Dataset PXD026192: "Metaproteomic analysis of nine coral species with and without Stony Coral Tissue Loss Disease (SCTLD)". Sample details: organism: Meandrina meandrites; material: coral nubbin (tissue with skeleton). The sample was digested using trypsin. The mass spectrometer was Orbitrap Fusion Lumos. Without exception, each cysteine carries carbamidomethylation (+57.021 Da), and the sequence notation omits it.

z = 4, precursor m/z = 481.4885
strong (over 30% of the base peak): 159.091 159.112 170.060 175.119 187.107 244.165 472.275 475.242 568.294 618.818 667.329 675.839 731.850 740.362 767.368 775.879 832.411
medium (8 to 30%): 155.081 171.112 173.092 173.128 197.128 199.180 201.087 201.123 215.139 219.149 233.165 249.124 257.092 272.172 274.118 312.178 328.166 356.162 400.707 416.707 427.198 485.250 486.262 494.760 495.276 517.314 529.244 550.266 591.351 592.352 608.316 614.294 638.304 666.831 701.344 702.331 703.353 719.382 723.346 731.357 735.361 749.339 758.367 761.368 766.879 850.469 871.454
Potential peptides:
#1 WSVAENTFRPPYYHR, 0.99
Elemental formula: C90H123N25O23 | Calculated monoisotopic mass: 1921.9224 Da | Precursor mass error: +1.3 ppm | Share of listed intensity explained: 62%
Marked peaks:
159.091 Imm-W
159.112 int SV-CO
171.112 int VA
173.092 int AE-CO
175.119 y1+
187.107 int SV
201.087 int AE
249.124 int TF
274.118 b2+
312.178 y2+
416.707 y6++
475.242 y3+
494.760 y7++
568.294 y8++
618.818 y9++
638.304 y4+
666.831 y10-H2O++
667.329 y10-NH3++
675.839 y10++
731.357 y11-H2O++
731.850 y11-NH3++
735.361 y5+
740.362 y11++
766.879 y12-H2O++
767.368 y12-NH3++
775.879 y12++
832.411 y6+